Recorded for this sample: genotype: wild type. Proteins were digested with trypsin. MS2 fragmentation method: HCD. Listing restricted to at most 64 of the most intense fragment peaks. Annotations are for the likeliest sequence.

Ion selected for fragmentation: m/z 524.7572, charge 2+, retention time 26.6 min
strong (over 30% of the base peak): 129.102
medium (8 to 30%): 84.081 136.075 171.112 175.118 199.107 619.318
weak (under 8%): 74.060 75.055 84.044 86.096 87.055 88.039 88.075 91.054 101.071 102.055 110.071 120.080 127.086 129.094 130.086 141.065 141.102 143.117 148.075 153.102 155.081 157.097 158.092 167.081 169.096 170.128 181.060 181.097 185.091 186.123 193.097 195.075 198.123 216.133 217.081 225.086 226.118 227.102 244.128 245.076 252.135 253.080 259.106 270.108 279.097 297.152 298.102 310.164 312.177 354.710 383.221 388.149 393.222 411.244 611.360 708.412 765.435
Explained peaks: 129.102 a(1) | 619.318 y(5) | 199.107 int. PE-CO | 175.118 y(1) | 84.044 E-H2O immonium | 226.118 b(2)-H2O | 216.133 a(2) | 244.128 b(2) | 102.055 E immonium | 393.222 y(3) | 227.102 int. PE | 120.080 F immonium | 88.039 D immonium | 158.092 y(1)-NH3 | 297.152 b(3)-H2O | 157.097 b(1) | 310.164 y(5) 2+
Possible identities:
1) [+57.0215]-VSADPEFAR | 90%
Monoisotopic mass: 1047.4985 Da | Error: +1.3 ppm | Explained intensity: 57% | Precursor neutral mass: 1047.500 Da | Order not shown by the fragments: A3-D4, P5-E6, F7-A8